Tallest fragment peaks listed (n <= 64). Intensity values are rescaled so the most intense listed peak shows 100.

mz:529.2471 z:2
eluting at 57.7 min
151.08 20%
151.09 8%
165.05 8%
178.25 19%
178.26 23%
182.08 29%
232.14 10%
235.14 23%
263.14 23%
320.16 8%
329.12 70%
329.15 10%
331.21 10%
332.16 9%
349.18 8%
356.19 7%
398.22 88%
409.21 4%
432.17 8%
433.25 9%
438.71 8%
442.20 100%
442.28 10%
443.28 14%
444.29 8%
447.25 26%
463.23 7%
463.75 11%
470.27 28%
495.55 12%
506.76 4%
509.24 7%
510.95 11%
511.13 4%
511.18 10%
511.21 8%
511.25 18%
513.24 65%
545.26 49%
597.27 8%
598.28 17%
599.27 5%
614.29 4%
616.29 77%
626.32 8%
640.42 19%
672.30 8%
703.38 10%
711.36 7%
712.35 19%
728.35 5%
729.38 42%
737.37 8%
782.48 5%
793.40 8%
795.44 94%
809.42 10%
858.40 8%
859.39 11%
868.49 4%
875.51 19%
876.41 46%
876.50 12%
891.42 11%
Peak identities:
182.08  y1
329.12  y2
442.20  y3
513.24  y4
626.32  y5
432.17  b4
545.26  b5
616.29  b6
729.38  b7
876.41  b8
598.28  b6-H2O
599.27  b6-NH3
711.36  b7-H2O
712.35  b7-NH3
858.40  b8-H2O
859.39  b8-NH3
332.16  internal ALM(+15.99)
Best hit: TNSELALM(+15.99)Y (confident, 99%)
Modifications: oxidation on M8
Chemical formula: C45H72N10O17S
Error: -0.1 ppm
Backbone bonds with an ion: 5 of 8
Stretches of unproven order: T1-E4

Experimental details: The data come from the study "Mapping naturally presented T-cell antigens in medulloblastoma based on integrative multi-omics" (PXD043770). In terms of species, the sample is from Homo sapiens. Immunopeptidomics atlas of medulloblastoma: HLA class I and class II peptides were immunoprecipitated from tumors of patients and sequenced by LC-MS/MS to find tumor-associated antigens, compared against a benign immunopeptidome database and integrated with transcriptomic and epigenetic data. Each tumor gives HLA class I and, for some, class II eluates, often with repeated injections. Conditions of this sample: material: brain tumor tissue; clinical group: medulloblastoma; extract: HLA class I immunoprecipitation (W6/32). Protease: none. Instrument and fragmentation method: Orbitrap Fusion Lumos, CID.